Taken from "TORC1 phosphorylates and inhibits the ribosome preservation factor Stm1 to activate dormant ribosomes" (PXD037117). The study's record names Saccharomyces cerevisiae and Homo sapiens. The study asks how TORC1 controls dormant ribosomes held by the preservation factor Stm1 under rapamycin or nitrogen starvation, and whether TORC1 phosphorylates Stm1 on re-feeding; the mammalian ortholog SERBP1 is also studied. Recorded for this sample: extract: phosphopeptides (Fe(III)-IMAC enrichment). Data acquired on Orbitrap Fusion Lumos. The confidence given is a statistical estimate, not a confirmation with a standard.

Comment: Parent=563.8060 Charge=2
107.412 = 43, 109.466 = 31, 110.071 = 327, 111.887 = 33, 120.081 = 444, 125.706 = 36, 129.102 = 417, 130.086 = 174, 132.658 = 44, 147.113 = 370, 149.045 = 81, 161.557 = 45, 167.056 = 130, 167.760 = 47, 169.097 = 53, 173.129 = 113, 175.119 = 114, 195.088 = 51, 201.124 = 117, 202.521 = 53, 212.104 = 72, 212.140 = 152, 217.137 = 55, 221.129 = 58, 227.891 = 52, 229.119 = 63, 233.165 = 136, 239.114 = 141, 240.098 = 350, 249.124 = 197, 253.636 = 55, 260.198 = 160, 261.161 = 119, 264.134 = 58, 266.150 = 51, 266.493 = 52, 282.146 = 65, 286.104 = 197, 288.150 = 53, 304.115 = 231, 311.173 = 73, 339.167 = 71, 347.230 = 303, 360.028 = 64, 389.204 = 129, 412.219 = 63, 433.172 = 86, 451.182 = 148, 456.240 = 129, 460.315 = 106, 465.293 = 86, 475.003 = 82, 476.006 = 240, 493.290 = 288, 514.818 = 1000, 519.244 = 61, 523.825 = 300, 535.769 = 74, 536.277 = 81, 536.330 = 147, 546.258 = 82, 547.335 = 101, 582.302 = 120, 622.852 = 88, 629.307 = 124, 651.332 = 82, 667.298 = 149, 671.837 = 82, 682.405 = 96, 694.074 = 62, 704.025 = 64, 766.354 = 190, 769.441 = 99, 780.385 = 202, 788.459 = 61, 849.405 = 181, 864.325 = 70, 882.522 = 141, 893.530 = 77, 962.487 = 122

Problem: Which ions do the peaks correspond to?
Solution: 147.113 -> y(1) | 260.198 -> y(2) | 347.230 -> y(3) | 460.315 -> y(4) | 288.150 -> b(2) | 667.298 -> b(5) | 780.385 -> b(6) | 129.102 -> y(1)-H2O | 130.086 -> y(1)-NH3 | 456.240 -> b(4)-H3PO4 | 682.405 -> b(6)-H3PO4 | 769.441 -> b(7)-H3PO4 | 849.405 -> b(7)-H2O | 882.522 -> b(8)-H3PO4 | 962.487 -> b(8)-H2O | 514.818 -> precursor-H3PO4^2

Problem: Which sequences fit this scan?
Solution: MRS[Phospho]VLISLK 99%

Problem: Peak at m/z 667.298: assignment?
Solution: Identity of m/z 667.298: b(5) - the first 5 residues (MRSVL), charge 1+.

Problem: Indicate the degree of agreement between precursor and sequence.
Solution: m/z calculated: 563.8063. Resulting error: -0.6 ppm.